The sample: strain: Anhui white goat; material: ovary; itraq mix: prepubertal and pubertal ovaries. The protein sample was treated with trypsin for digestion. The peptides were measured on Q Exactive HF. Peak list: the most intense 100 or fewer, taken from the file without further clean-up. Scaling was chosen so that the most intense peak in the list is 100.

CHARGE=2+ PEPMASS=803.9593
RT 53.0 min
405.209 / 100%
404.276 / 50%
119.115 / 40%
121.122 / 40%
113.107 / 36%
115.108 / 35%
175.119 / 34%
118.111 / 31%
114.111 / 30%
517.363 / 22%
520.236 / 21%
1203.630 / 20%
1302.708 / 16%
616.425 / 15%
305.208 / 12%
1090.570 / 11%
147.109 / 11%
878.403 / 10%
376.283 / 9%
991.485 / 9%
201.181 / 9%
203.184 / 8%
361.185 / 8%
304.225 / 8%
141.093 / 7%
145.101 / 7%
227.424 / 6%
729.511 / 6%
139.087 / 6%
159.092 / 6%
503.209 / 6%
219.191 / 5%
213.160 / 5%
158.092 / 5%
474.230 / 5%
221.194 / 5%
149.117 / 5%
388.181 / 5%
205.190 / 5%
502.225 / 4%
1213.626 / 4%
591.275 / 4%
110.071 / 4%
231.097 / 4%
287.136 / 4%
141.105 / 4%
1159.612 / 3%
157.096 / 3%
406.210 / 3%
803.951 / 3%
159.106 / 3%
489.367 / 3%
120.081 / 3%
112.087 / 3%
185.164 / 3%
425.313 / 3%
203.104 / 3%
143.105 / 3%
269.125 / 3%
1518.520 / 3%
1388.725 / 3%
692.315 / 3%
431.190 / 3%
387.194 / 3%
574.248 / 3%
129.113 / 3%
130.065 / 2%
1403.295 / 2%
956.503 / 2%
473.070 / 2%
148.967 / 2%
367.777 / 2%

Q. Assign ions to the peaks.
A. 175.12 y1 +R | 405.21 y3 +TE | 520.24 y4 +N[Deamidated] | 591.28 y5 +A | 692.32 y6 +T | 878.40 y7 +W | 991.49 y8 +L | 1090.57 y9 +V | 1203.63 y10 +I | 404.28 b1 +[iTRAQ8plex]-V | 517.36 b2 +I | 616.43 b3 +V | 729.51 b4 +L | 158.09 y1-NH3 | 287.14 y2-NH3 | 387.19 y3-H2O | 388.18 y3-NH3 | 502.23 y4-H2O | 503.21 y4-NH3 | 574.25 y5-NH3 | 431.19 y7-NH3^2 | 376.28 a1 | 489.37 a2 | 185.16 int IV-CO | 203.10 int TE-CO | 213.16 int IV | 231.10 int TE | 112.09 imm R-NH3 | 129.11 imm R | 159.09 imm W | 113.11 reporter | 114.11 reporter | 115.11 reporter | 118.11 reporter | 119.12 reporter | 121.12 reporter | 406.21 y3 13C

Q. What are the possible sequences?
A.
* [iTRAQ8plex]-VIVLWTAN[Deamidated]TER (very high, 99%)

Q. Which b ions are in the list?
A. b1, b2, b3 and b4.

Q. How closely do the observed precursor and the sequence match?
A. The calculated m/z comes out at 803.9589, for an error of +0.5 ppm.

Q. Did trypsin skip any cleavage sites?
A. Missed cleavages: none.